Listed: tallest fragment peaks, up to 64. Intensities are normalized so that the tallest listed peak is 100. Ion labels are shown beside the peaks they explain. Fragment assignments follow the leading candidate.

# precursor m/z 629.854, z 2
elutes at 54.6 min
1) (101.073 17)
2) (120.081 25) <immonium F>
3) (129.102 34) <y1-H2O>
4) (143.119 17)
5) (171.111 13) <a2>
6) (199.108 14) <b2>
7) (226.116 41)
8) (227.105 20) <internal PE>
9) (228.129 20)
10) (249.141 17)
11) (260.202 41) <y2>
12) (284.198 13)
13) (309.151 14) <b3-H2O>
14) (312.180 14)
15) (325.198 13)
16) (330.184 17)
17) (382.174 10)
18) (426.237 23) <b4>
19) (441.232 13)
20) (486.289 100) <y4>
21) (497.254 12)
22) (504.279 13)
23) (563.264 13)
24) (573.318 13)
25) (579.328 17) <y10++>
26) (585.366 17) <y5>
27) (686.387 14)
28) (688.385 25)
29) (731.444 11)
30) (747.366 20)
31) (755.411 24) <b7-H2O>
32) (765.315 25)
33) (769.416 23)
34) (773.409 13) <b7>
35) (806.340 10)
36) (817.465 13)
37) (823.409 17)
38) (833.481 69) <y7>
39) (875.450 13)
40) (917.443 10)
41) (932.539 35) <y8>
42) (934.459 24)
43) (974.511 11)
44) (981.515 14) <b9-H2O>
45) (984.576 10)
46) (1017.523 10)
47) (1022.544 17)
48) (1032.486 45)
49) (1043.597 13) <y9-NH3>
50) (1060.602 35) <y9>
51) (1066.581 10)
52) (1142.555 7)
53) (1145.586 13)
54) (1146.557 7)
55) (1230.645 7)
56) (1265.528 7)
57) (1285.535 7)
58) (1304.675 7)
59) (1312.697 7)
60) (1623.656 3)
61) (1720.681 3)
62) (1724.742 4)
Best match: TPQVFTVPEIK
Match probability: 99%
Chemical formula: C59H95N13O17 | Theoretical neutral mass: 1257.6969 Da | Intensity explained: 46% | Cleavages seen: 7 of 10 | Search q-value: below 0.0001 | Neutral mass: 1257.693 Da | Residues the ladder does not order: F5-T6, P8-E9, I10-K11

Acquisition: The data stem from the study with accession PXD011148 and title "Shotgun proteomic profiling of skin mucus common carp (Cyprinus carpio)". The sample was sourced from Cyprinus carpio. Experimental condition: material: skin mucus; treatment: Ichthyophthirius multifiliis exposure by cohabitation; time: 9 days post-exposure; group: exposed 9 days. The protease here was trypsin. Measured on TripleTOF 5600.